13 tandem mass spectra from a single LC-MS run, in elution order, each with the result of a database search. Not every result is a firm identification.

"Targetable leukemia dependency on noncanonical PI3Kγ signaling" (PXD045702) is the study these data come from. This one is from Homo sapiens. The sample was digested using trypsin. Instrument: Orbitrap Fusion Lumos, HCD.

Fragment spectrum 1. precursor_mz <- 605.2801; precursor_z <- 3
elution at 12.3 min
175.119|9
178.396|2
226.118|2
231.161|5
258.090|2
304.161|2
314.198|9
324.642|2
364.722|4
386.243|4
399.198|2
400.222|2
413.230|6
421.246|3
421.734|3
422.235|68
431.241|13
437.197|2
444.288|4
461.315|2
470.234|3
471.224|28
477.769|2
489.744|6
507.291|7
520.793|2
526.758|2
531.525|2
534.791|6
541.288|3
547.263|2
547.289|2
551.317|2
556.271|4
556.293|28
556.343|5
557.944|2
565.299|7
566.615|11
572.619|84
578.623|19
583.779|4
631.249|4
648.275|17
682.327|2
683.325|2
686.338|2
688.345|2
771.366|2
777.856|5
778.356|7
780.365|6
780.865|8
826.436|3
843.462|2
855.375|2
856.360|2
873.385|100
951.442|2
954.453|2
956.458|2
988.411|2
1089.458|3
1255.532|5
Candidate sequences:
#1 (tmtpro)-RPS(ph)TDPQPC(cam)SER (98%)
PTMs: a TMTpro tag on the N-terminus, phosphorylation on S3 and carbamidomethylation on C9
Formula: C64[13C]7H118N21[15N]2O28PS
Peak annotations: y1 (175.12); PQ internal (226.12); b1(2+) (231.16); PC(cam) internal (258.09); y2 (304.16); b3-H3PO4(2+) (314.20); y5(2+) (324.64); b4-H3PO4(2+) (364.72); b5-H3PO4(2+) (422.24); y7(2+) (437.20); b1 (461.32); b5(2+) (471.22); b7-H3PO4(2+) (534.79); p-H3PO4(3+) (572.62); b7(2+) (583.78); y5-NH3 (631.25); y5 (648.28); b11-H3PO4(2+) (771.37); b5-H3PO4 (843.46); y7-H2O (855.38); y7-NH3 (856.36); y7 (873.39); y8 (988.41); y9 (1089.46); y11-H3PO4 (1255.53)

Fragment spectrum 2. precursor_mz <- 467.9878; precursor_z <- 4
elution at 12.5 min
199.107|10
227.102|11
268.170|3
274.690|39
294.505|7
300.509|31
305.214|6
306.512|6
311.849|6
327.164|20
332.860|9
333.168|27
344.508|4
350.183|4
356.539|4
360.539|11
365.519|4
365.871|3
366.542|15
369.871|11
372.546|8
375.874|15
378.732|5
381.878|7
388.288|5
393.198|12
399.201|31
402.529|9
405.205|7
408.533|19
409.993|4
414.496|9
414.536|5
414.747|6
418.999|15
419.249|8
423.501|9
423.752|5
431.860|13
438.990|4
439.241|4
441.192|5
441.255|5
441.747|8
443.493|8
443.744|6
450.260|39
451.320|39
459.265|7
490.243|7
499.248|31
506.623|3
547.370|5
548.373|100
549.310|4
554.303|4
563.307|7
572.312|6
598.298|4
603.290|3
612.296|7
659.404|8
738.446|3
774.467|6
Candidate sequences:
#1 (tmtpro)-RGSRS(ph)S(ph)PEPK(tmtpro) (45%)
#2 (tmtpro)-RGS(ph)RSS(ph)PEPK(tmtpro) (35%)
#3 (tmtpro)-RGS(ph)RS(ph)SPEPK(tmtpro) (5%)
Peak annotations under the best match: y2(2+) (274.69); tag ion (305.21); y4-H2O(2+) (378.73); b8(3+) (441.19); p-H3PO4(4+) (443.49); p-H3PO4(4+) 13C (443.74); y1 (451.32); b6-H3PO4(2+) (499.25); y2 (548.37); b8-H3PO4(2+) (612.30); y3-H2O (659.40); y4 (774.47)

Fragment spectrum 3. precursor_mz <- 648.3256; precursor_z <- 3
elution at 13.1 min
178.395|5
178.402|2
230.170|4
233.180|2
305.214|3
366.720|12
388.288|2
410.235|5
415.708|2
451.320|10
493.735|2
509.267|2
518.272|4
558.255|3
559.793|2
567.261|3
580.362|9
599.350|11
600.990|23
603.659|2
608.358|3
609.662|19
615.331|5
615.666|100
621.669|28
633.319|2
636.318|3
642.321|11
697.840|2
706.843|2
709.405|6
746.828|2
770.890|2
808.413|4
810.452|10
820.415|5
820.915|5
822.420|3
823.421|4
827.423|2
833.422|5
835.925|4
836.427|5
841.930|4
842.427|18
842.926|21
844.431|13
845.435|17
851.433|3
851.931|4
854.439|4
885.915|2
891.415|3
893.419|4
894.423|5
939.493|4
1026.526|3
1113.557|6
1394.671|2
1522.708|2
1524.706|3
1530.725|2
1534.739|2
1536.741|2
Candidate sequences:
#1 (tmtpro)-TRTS(ph)SSETEEK(tmtpro) (70%)
#2 (tmtpro)-T(ph)RTSSSETEEK(tmtpro) (15%)
#3 (tmtpro)-TRT(ph)SSSETEEK(tmtpro) (10%)
Peak annotations under the best match: tag ion (305.21); b4-H3PO4(2+) (366.72); b5-H3PO4(2+) (410.24); b4(2+) (415.71); y1 (451.32); b6-H2O(2+) (493.74); b7-H3PO4(2+) (518.27); b7-H2O(2+) (558.26); b7(2+) (567.26); y2 (580.36); p-H3PO4(3+) (615.67); b9-H3PO4(2+) (633.32); p-H2O(3+) (642.32); b10-H3PO4(2+) (697.84); y3 (709.41); b10(2+) (746.83); y4 (810.45); y5 (939.49); y6 (1026.53); y7 (1113.56); b10-H3PO4 (1394.67)

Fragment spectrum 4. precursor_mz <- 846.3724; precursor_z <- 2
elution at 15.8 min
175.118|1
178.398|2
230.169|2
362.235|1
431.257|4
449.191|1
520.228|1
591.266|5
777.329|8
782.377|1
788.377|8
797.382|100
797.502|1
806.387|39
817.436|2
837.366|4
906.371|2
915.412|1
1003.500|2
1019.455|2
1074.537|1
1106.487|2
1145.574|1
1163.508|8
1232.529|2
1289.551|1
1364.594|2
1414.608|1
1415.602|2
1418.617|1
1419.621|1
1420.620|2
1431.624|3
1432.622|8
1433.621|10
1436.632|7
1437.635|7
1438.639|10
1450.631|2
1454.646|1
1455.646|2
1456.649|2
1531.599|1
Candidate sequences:
#1 (tmtpro)-GS(ph)GSLEGEAAGC(cam)GR (99%)
PTMs: a TMTpro tag on the N-terminus, phosphorylation on S2 and carbamidomethylation on C12
Formula: C57[13C]7H108N19[15N]2O28PS
Peak annotations: y1 (175.12); b1 (362.24); b2-H3PO4 (431.26); y4 (449.19); y5 (520.23); y6 (591.27); y8 (777.33); p-H3PO4(2+) (797.38); b6-H3PO4 (817.44); p-H2O(2+) (837.37); y9 (906.37); b6 (915.41); b8-H3PO4 (1003.50); y10 (1019.46); b9-H3PO4 (1074.54); y11 (1106.49); b10-H3PO4 (1145.57); y12 (1163.51); y13-H3PO4 (1232.53)

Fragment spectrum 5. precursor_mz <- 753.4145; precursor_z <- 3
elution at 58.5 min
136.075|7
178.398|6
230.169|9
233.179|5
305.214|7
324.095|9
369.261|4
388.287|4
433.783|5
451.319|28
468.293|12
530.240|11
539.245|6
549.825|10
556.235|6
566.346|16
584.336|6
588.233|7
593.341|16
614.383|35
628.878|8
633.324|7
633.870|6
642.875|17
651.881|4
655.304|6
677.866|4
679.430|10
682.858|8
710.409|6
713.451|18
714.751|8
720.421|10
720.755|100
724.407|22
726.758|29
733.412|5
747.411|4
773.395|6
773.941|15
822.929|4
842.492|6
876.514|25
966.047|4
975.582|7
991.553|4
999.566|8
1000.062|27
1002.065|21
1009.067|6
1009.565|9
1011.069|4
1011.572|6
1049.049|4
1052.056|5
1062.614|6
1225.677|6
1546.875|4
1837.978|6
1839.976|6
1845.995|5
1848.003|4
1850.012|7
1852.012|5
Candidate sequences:
#1 (tmtpro)-K(tmtpro)ES(ph)YSVYVYK(tmtpro) (99%)
PTMs: a TMTpro tag on the N-terminus, a TMTpro tag on K1, phosphorylation on S3 and a TMTpro tag on K10
Formula: C84[13C]21H164N15[15N]6O30P
Peak annotations: imm(Y) (136.08); tag ion (305.21); b1(2+) (369.26); b2(2+) (433.78); y1 (451.32); b3-H3PO4(2+) (468.29); b4-H3PO4(2+) (549.83); b5-H3PO4(2+) (593.34); y2 (614.38); b5-H2O(2+) (633.32); b6-H3PO4(2+) (642.88); b6-H2O(2+) (682.86); y3 (713.45); p-H3PO4(3+) (720.76); b7-H3PO4(2+) (724.41); p-H2O(3+) (747.41); b7(2+) (773.40); b8-H3PO4(2+) (773.94); b8(2+) (822.93); y4 (876.51); y5 (975.58); y6 (1062.61); y7 (1225.68); b8-H3PO4 (1546.88)

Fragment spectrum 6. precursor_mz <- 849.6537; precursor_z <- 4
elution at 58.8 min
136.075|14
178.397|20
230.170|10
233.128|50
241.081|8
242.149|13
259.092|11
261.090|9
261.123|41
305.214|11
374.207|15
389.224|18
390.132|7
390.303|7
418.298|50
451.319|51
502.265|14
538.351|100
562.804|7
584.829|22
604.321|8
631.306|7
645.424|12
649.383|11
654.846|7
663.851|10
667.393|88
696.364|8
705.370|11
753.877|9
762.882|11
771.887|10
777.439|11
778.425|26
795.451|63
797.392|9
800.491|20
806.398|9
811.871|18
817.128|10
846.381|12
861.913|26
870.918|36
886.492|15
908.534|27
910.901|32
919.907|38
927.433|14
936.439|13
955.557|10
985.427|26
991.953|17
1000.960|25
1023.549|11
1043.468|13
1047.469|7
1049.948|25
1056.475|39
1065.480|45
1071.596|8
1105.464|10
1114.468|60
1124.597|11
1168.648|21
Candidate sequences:
#1 (tmtpro)-LPQQDHTT(ph)TTDSEMEEPYLQESK(tmtpro) (80%)
#2 (tmtpro)-LPQQDHTTT(ph)TDSEMEEPYLQESK(tmtpro) (10%)
#3 (tmtpro)-LPQQDHTTTT(ph)DSEMEEPYLQESK(tmtpro) (5%)
Peak annotations under the best match: imm(Y) (136.08); PY-CO internal (233.13); EE-H2O internal (241.08); LQ internal (242.15); EE internal (259.09); EM internal (261.09); PY internal (261.12); tag ion (305.21); PYL internal (374.21); y4-H2O(2+) (389.22); EME internal (390.13); a1 (390.30); b1 (418.30); y1 (451.32); PYLQ internal (502.27); y2 (538.35); b7(2+) (562.80); y7(2+) (584.83); b8-H3PO4(2+) (604.32); PYLQE internal (631.31); y3-H2O (649.38); b9-H3PO4(2+) (654.85); y3 (667.39); b10-H3PO4(2+) (705.37); b11-H3PO4(2+) (762.88); y4-H2O (777.44); y4-NH3 (778.43); y4 (795.45); b12-H3PO4(2+) (806.40); b11(2+) (811.87); b12-H2O(2+) (846.38); b13-H3PO4(2+) (870.92); b5 (886.49); y5 (908.53); b13-H2O(2+) (910.90); b13(2+) (919.91); b14-H3PO4(2+) (936.44); b14(2+) (985.43); b15-H3PO4(2+) (1000.96); b6 (1023.55); b15(2+) (1049.95); b16-H3PO4(2+) (1065.48); y6 (1071.60); b16-H2O(2+) (1105.46); b16(2+) (1114.47); b7 (1124.60); y7 (1168.65)

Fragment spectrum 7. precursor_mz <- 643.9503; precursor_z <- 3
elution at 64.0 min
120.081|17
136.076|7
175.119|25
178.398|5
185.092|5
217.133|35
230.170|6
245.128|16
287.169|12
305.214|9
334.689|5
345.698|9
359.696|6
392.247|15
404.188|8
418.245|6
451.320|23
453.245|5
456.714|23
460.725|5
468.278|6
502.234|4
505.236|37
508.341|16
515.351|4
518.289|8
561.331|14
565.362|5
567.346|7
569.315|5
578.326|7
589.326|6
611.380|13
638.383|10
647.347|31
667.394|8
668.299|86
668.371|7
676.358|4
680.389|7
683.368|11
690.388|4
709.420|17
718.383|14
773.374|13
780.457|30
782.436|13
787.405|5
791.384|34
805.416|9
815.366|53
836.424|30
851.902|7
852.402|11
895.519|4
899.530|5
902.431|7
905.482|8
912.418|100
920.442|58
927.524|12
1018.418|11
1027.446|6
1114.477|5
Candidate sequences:
#1 (tmtpro)-SWS(ph)ASDPFYTNDR (98%)
PTMs: a TMTpro tag on the N-terminus and phosphorylation on S3
Formula: C76[13C]7H118N19[15N]2O30P
Peak annotations: imm(F) (120.08); imm(Y) (136.08); y1 (175.12); PF-CO internal (217.13); PF internal (245.13); tag ion (305.21); b1 (392.25); y3 (404.19); y7(2+) (456.71); y4 (505.24); b2 (578.33); b3-H3PO4 (647.35); y5 (668.30); b4-H3PO4 (718.38); b5-H3PO4 (805.42); y6 (815.37); y7 (912.42); b6-H3PO4 (920.44); b6 (1018.42); y8 (1027.45); y9 (1114.48)

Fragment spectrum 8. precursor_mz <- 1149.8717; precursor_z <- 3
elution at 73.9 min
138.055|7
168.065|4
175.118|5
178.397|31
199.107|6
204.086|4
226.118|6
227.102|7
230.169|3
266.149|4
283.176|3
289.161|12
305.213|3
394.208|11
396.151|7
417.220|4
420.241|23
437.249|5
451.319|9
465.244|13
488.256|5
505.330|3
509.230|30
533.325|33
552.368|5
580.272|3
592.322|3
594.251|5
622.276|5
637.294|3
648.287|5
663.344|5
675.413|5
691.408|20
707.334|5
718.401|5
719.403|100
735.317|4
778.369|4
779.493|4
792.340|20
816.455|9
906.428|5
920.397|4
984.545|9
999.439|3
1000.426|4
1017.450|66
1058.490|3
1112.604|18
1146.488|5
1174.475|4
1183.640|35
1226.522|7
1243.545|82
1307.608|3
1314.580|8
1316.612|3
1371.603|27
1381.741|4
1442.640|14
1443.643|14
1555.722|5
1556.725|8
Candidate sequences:
#1 (tmtpro)-DIWPPAQAPTS(ph)SQELAGAPEPQGSC(cam)AQGGR (50%)
#2 (tmtpro)-DIWPPAQAPTSS(ph)QELAGAPEPQGSC(cam)AQGGR (45%)
Peak annotations under the best match: y1 (175.12); PT internal (199.11); PQ internal (226.12); PE internal (227.10); PPA internal (266.15); y3 (289.16); tag ion (305.21); PPAQ internal (394.21); y4 (417.22); b1 (420.24); PPAQA internal (465.24); y5 (488.26); a2 (505.33); y10(2+) (509.23); b2 (533.33); y12(2+) (622.28); y6 (648.29); a3 (691.41); b3 (719.40); y7 (735.32); y16(2+) (778.37); y8 (792.34); b4 (816.46); y9 (920.40); b6 (984.55); y10-H2O (999.44); y10-NH3 (1000.43); y10 (1017.45); b7 (1112.60); y11 (1146.49); b8 (1183.64); y12-NH3 (1226.52); y12 (1243.55); y13 (1314.58); y14 (1371.60); b10 (1381.74); y15 (1442.64); y15 13C (1443.64); y16 (1555.72); y16 13C (1556.73)

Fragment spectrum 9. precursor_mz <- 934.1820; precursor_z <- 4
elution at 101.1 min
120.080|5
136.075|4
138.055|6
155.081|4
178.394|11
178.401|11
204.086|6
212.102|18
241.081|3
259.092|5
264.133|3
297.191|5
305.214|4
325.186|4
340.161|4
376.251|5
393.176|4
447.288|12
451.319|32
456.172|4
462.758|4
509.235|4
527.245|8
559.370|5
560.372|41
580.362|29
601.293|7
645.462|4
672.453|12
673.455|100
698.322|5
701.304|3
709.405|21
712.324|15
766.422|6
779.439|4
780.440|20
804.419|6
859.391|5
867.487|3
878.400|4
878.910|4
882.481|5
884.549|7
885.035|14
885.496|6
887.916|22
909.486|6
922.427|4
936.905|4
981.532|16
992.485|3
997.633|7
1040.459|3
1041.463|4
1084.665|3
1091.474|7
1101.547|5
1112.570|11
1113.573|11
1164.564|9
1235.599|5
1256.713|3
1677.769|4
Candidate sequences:
#1 (tmtpro)-AALIPGGLSDGQFYS(ph)PPESEAGS(ph)EEAEEK(tmtpro) (95%)
PTMs: a TMTpro tag on the N-terminus, phosphorylation on S15, phosphorylation on S23 and a TMTpro tag on K29
Formula: C144[13C]14H245N33[15N]4O62P2
Peak annotations: imm(F) (120.08); imm(Y) (136.08); PG internal (155.08); PGG internal (212.10); EE-H2O internal (241.08); EE internal (259.09); tag ion (305.21); IPGG internal (325.19); b1 (376.25); b2 (447.29); y1 (451.32); PGGLSD internal (527.25); b3 (560.37); y2 (580.36); a4 (645.46); b4 (673.46); y3 (709.41); y4 (780.44); b7 (884.55); y14-H3PO4(2+) (887.92); y5 (909.49); y14(2+) (936.91); b8 (997.63); b9 (1084.67); y8-H3PO4 (1164.56); y9-H3PO4 (1235.60); b11 (1256.71); y13-H3PO4 (1677.77)

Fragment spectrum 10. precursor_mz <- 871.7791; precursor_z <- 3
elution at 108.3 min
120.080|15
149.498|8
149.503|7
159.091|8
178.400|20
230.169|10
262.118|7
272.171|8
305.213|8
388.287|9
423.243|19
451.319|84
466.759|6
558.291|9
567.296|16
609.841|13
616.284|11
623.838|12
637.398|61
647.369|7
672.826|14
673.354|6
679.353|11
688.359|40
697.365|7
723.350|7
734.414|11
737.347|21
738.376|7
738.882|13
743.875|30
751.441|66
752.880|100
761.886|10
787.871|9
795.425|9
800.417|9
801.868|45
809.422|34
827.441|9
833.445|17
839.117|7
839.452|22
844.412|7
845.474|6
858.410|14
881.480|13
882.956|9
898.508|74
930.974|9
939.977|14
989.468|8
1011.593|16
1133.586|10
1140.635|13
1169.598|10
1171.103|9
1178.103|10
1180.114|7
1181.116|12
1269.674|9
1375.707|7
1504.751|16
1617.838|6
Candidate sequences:
#1 (tmtpro)-REVSS(ph)SSNLEEIFNWK(tmtpro) (75%)
#2 (tmtpro)-REVS(ph)SSSNLEEIFNWK(tmtpro) (20%)
Peak annotations under the best match: imm(F) (120.08); imm(W) (159.09); FN internal (262.12); tag ion (305.21); b5-H3PO4(2+) (423.24); y1 (451.32); b6-H3PO4(2+) (466.76); b8-H3PO4(2+) (567.30); b8(2+) (616.28); b9-H3PO4(2+) (623.84); y2 (637.40); b9(2+) (672.83); b10-H3PO4(2+) (688.36); y3-NH3 (734.41); b10(2+) (737.35); y3 (751.44); b11-H3PO4(2+) (752.88); b11(2+) (801.87); b12-H3PO4(2+) (809.42); p-H3PO4(3+) (839.12); b5-H3PO4 (845.47); b12(2+) (858.41); y4-NH3 (881.48); b13-H3PO4(2+) (882.96); y4 (898.51); b14-H3PO4(2+) (939.98); y5 (1011.59); b8-H3PO4 (1133.59); y6 (1140.64); y7 (1269.67); b10-H3PO4 (1375.71); b11-H3PO4 (1504.75); b12-H3PO4 (1617.84)

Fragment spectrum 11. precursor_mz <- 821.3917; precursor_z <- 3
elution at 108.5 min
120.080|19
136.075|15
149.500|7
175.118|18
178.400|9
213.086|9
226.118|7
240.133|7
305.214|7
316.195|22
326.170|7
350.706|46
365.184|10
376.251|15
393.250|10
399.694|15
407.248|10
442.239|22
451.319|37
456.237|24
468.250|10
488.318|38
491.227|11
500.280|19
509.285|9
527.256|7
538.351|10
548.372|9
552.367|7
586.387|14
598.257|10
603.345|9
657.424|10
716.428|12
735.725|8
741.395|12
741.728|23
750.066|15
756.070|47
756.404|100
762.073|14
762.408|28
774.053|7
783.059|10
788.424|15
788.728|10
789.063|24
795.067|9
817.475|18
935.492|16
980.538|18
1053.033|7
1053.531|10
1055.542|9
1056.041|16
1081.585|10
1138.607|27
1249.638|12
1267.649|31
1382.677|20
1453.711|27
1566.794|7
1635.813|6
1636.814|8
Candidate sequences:
#1 (tmtpro)-RTS(ph)S(ph)IADEGTYTLDSILR (85%)
#2 (tmtpro)-RT(ph)SS(ph)IADEGTYTLDSILR (15%)
PTMs: a TMTpro tag on the N-terminus, phosphorylation on S3 and phosphorylation on S4
Formula: C92[13C]7H167N25[15N]2O41P2
Peak annotations under the best match: imm(Y) (136.08); y1 (175.12); tag ion (305.21); b3-H3PO4(2+) (316.20); b3(2+) (365.18); b4-H3PO4(2+) (399.69); b5-H3PO4(2+) (456.24); y4 (488.32); b7(2+) (598.26); y5 (603.35); y6 (716.43); p-H3PO4(3+) (788.73); p-H3PO4(3+) 13C (789.06); y7 (817.48); y8 (980.54); y9 (1081.59); y10 (1138.61); y11-H2O (1249.64); y11 (1267.65); y12 (1382.68); y13 (1453.71); y14 (1566.79); y15-H3PO4 (1635.81); y15-H3PO4 13C (1636.81)

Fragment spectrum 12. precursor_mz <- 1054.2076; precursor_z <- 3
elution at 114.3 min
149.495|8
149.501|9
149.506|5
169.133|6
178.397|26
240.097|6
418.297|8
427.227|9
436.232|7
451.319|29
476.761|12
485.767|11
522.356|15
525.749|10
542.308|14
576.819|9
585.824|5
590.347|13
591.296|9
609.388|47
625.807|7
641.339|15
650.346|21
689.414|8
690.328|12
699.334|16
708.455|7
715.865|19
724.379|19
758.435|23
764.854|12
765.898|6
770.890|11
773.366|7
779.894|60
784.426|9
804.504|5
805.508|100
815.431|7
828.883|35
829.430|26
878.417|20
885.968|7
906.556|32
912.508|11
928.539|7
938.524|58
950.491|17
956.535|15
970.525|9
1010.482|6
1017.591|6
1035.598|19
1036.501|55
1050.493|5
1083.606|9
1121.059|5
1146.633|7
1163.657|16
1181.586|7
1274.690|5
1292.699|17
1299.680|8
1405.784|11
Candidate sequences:
#1 (tmtpro)-S(ph)SVSHSVLSEMQVIEQETPVSAK(tmtpro) (60%)
#2 (tmtpro)-SSVS(ph)HSVLSEMQVIEQETPVSAK(tmtpro) (20%)
#3 (tmtpro)-SS(ph)VSHSVLSEMQVIEQETPVSAK(tmtpro) (10%)
#4 (tmtpro)-SSVSHS(ph)VLSEMQVIEQETPVSAK(tmtpro) (5%)
Peak annotations under the best match: b6-H3PO4(2+) (436.23); y1 (451.32); b7-H3PO4(2+) (485.77); y2 (522.36); b7-H2O(2+) (525.75); b8-H3PO4(2+) (542.31); b9-H3PO4(2+) (585.82); b8(2+) (591.30); y3 (609.39); b9-H2O(2+) (625.81); b10-H3PO4(2+) (650.35); b10-H2O(2+) (690.33); b10(2+) (699.33); y4 (708.46); b11-H3PO4(2+) (715.87); b11(2+) (764.85); b12-H3PO4(2+) (779.89); b5-H3PO4 (784.43); y5 (805.51); b12(2+) (828.88); b13-H3PO4(2+) (829.43); b13(2+) (878.42); b14-H3PO4(2+) (885.97); y6 (906.56); b15-H3PO4(2+) (950.49); b7-H3PO4 (970.53); y7-H2O (1017.59); y7 (1035.60); b7-H2O (1050.49); b8-H3PO4 (1083.61); y8-NH3 (1146.63); y8 (1163.66); b8 (1181.59); y9-H2O (1274.69); y9 (1292.70); b10-H3PO4 (1299.68); y10 (1405.78)

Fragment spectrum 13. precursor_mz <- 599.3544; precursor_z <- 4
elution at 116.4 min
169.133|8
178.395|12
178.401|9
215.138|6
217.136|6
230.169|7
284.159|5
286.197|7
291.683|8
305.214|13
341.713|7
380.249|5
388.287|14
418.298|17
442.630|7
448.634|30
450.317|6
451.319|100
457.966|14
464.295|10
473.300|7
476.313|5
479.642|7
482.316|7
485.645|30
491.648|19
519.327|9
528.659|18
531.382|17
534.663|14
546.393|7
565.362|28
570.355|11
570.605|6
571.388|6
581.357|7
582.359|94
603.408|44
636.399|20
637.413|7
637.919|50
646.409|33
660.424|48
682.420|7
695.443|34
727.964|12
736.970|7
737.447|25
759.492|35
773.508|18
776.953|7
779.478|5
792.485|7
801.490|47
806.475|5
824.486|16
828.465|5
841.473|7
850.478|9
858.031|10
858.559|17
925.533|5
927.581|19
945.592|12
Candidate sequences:
#1 (tmtpro)-LLELK(tmtpro)S(ph)PTELMK(tmtpro) (99%)
PTMs: a TMTpro tag on the N-terminus, a TMTpro tag on K5, phosphorylation on S6 and a TMTpro tag on K12
Formula: C87[13C]21H188N17[15N]6O31PS
Peak annotations: y2(2+) (291.68); tag ion (305.21); b1 (418.30); y1 (451.32); b2 (531.38); LK(tmtpro) internal (546.39); y2 (582.36); b5(2+) (603.41); b6-H3PO4(2+) (637.92); b3 (660.42); y3 (695.44); b8-H3PO4(2+) (736.97); b4 (773.51); b8-H2O(2+) (776.95); b9-H3PO4(2+) (801.49); y4-H2O (806.48); y4 (824.49); b9-H2O(2+) (841.47); b9(2+) (850.48); b10-H3PO4(2+) (858.03); y5 (925.53)